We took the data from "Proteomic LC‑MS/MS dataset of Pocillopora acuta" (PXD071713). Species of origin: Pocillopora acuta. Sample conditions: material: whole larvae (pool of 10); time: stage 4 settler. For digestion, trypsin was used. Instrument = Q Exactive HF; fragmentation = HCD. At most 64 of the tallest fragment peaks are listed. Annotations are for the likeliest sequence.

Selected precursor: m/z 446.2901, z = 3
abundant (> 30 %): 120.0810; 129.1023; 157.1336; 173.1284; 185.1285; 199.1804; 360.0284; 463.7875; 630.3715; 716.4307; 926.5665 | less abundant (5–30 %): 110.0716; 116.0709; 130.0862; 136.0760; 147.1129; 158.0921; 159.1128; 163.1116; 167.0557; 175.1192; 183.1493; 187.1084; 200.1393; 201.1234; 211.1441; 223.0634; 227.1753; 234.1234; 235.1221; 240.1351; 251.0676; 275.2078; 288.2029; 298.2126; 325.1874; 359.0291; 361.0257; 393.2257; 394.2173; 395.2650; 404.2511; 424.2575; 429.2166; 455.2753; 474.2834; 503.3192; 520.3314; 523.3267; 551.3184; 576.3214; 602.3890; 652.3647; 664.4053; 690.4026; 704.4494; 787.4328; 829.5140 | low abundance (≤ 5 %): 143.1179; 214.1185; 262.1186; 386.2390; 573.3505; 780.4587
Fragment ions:
  147.1129 y1
  275.2078 y2
  404.2511 y3
  503.3192 y4
  602.3890 y5
  716.4307 y6
  829.5140 y7
  926.5665 y8
  463.7875 y8^2+
  520.3314 y9^2+
  227.1753 b2
  298.2126 b3
  129.1023 y1-H2O
  130.0862 y1-NH3
  386.2390 y3-H2O
  455.2753 y8-NH3^2+
  199.1804 a2
  325.1874 internal PLN
  395.2650 internal IALP
  424.2575 internal PLNV
  523.3267 internal PLNVV
  652.3647 internal PLNVVE
Interpretation: LIALPLNVVEKK (0.99)
Calculated mass: 1335.8490 Da; Error: -0.4 ppm; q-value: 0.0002; Measured neutral mass: 1335.848 Da